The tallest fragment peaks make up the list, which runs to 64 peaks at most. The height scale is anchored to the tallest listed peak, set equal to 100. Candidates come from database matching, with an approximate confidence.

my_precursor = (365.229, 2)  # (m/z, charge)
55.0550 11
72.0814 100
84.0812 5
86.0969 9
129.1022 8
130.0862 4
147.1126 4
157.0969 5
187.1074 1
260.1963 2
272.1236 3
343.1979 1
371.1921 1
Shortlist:
1. VGVDVIK (prob. 0.99)
PTMs: none
Formula: C33H60N8O10
Intensity explained: 92%
Protein match: Signal recognition particle receptor FtsY (ftsY, A0A0B6AWA4)
Protein positions: 174-180
Residues the ladder does not order: V1-G2, V3-D4
Ion assignments: 147.1126 y1, 260.1963 y2, 157.0969 b2, 371.1921 b4, 130.0862 y1-NH3, 129.1022 a2, 343.1979 a4, 272.1236 internal-GVD, 72.0814 imm(V), 84.0812 imm(K-NH3), 86.0969 imm(L/I)

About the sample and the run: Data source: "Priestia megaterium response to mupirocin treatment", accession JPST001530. Sample species: Priestia megaterium NBRC 15308 = ATCC 14581. Sample conditions: strain: NBRC 15308 (ATCC 14581). The proteins had been digested by trypsin. The experiment used Q Exactive as its mass spectrometer.